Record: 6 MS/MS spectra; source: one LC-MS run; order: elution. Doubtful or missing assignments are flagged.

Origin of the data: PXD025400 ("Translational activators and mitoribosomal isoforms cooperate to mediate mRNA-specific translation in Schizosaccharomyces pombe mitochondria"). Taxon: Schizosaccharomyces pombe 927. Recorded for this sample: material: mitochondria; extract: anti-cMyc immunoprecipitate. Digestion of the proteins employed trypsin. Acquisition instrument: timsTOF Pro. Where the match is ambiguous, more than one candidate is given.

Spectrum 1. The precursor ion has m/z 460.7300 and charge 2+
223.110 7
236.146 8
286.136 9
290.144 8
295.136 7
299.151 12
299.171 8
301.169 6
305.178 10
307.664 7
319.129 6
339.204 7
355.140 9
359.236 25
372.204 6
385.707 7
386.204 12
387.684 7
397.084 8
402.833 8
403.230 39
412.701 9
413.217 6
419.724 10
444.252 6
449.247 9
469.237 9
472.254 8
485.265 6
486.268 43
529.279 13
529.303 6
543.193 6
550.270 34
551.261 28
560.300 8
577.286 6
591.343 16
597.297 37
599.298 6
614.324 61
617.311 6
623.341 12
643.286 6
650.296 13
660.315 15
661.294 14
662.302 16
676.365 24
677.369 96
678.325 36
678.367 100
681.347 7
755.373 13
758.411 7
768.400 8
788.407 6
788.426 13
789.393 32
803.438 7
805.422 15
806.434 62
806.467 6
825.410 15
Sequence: ELQM[Oxidation]IDR (80%); else none of these (20%)
Annotation: 290.144 is y2 +DR, 403.230 is y3 +I, 550.270 is y4 +M[Oxidation], 678.325 is y5 +Q, 386.204 is y3-NH3, 486.268 is y4-CH4SO, 614.324 is y5-CH4SO, 660.315 is y5-H2O, 661.294 is y5-NH3

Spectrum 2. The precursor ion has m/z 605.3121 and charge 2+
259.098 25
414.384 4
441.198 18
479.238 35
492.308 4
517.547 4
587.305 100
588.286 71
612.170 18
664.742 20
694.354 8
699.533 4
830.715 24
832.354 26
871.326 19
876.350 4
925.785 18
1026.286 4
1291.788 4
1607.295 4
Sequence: no peptide assigned

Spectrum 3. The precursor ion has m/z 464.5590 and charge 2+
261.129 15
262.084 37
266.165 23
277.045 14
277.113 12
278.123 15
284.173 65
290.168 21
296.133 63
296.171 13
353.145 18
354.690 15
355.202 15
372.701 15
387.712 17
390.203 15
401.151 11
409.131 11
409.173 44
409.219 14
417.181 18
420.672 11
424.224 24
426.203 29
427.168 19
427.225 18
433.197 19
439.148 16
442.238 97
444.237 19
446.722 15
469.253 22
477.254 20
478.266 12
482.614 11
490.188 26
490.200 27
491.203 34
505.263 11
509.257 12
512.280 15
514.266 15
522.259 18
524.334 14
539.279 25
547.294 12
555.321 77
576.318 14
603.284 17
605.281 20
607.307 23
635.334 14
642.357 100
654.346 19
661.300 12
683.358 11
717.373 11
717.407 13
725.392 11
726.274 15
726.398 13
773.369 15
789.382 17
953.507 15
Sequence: none found

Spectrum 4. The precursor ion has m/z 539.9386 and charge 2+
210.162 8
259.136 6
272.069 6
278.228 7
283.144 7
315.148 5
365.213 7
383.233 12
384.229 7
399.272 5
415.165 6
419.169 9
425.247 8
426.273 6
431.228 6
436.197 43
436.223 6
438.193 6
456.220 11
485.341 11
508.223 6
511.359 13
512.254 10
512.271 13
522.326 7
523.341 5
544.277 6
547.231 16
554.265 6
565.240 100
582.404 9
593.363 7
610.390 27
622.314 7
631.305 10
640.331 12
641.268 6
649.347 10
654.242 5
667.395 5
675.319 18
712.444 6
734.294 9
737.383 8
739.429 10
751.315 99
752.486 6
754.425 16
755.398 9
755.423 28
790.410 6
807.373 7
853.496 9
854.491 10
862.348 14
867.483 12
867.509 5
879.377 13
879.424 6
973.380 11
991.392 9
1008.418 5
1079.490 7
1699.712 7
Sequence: unidentified

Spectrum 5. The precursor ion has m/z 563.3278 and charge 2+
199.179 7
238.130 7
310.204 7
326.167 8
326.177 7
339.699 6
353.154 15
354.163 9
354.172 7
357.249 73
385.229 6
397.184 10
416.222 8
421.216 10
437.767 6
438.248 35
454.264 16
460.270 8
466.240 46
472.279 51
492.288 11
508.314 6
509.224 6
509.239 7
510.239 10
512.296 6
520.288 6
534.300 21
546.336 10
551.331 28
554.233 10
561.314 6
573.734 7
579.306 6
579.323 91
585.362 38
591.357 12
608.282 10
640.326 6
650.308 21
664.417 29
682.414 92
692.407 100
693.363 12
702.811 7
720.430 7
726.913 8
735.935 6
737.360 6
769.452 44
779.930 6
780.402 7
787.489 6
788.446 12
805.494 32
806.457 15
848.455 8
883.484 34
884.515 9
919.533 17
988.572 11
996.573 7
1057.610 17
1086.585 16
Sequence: none found

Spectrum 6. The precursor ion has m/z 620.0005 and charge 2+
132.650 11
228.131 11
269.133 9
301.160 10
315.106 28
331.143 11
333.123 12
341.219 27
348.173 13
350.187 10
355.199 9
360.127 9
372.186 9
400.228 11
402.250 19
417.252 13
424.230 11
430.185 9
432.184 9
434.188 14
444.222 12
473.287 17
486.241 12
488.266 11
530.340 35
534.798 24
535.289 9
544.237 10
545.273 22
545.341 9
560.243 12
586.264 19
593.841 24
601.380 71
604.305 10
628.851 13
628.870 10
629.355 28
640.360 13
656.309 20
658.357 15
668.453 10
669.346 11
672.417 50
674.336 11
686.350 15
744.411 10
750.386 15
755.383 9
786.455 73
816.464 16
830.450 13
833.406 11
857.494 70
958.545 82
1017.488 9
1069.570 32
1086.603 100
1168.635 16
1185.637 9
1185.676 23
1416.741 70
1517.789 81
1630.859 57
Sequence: no confident match